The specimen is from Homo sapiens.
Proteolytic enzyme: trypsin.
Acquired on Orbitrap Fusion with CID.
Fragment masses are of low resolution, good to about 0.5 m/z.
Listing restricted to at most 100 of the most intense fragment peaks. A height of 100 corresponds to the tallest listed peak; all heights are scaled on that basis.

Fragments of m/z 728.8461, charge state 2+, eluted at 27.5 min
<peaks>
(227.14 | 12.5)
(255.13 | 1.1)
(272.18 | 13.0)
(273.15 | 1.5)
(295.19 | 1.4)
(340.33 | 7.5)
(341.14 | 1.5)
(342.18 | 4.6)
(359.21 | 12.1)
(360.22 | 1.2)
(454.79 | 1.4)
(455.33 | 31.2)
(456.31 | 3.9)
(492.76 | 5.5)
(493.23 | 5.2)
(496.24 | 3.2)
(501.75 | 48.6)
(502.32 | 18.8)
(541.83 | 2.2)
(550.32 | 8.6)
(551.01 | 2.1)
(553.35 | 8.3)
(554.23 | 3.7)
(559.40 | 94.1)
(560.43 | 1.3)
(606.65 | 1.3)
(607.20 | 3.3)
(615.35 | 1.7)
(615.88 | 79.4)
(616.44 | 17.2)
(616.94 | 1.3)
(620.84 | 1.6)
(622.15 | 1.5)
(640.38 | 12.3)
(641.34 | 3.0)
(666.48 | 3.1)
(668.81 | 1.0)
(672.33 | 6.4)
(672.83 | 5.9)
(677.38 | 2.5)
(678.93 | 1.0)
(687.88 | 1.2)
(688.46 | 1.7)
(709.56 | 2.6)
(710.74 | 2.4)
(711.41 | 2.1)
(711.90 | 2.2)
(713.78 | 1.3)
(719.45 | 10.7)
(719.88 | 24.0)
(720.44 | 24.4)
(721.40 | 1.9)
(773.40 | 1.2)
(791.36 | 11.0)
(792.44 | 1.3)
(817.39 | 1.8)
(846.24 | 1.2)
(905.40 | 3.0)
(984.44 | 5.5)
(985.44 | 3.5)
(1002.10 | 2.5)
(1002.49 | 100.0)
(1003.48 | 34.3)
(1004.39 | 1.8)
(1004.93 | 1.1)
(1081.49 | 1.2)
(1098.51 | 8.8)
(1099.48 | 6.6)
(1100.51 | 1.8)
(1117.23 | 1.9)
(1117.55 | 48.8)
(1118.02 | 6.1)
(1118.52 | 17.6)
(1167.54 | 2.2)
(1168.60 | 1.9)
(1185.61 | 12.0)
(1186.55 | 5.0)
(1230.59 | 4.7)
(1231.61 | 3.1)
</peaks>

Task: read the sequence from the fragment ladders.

Neutral precursor mass: 1455.678 Da, from m/z 728.8461 at charge 2+.

Here is the y series, read from the C-terminus and starting from water plus a proton (19.018):
y2 272.18: +253.16 = a mass that would fit P + R
y3 359.21: +87.03 = S
y4 496.24: +137.03 = H
y5 553.35: +57.11 = G
y6 640.38: +87.03 = S
y ion 791.36: +150.98 = a gap (residues unknown)
y ion 905.40: +114.04 = N
y ion 1002.49: +97.09 = P
y ion 1117.55: +115.06 = D
y ion 1230.59: +113.04 = L/I
Gap between the last y ion and the whole peptide (MH+): 226.09 = a mass that would fit E + P, or L/I + L/I

The b-ion series, read from the N-terminus, with a start of 1.007 (one proton):
b2 227.14: +226.13 = a mass that would fit E + P, or L/I + L/I
b3 340.33: +113.19 = L/I
b4 455.33: +115.00 = D
b6 666.48: +211.15 = a mass that would fit N + P
b ion 817.39: +150.91 = a gap (residues unknown)
b ion 1098.51: +281.12 = a gap (residues unknown)
b ion 1185.61: +87.10 = S
From the end of the b ladder to the whole peptide (MH+, less water): 253.06 = a mass that would fit P + R

Putting the steps together: [226.13]LDPN[150.91]SGHS[253.16]. This is not a full sequence. L stands for leucine or isoleucine, which have the same mass.

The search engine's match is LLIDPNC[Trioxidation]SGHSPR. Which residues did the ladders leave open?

- LL: calculated 226.168, observed 226.13
- C[Trioxidation]: calculated 150.994, observed 150.91
- PR: calculated 253.154, observed 253.16
Peptide mass: 1455.678 Da (calculated).

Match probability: 90%
Peak labels:
ion	m/z
y9+	1002.49
y10++	559.40
y11++	615.88
y10+	1117.55
y9++	501.75
y9+ M+1	1003.48
b4+	455.33
precursor-H2O++	719.88
y2+	272.18
b2+	227.14
y6+	640.38
y3+	359.21
b11+	1185.61
y7+	791.36
b10+	1098.51
y5+	553.35
b3+	340.33
y12++	672.33
y9-H2O++	492.76
y9-H2O+	984.44
b11+ M+1	1186.55
y11+	1230.59
y3-NH3+	342.18
b4+ M+1	456.31
y5+ M+1	554.23
y4+	496.24
y11+ M+1	1231.61
b6+	666.48
y8+	905.40
y6+ M+1	641.34
b11-H2O+	1167.54
b7+	817.39
y7+ M+1	792.44
y3+ M+1	360.22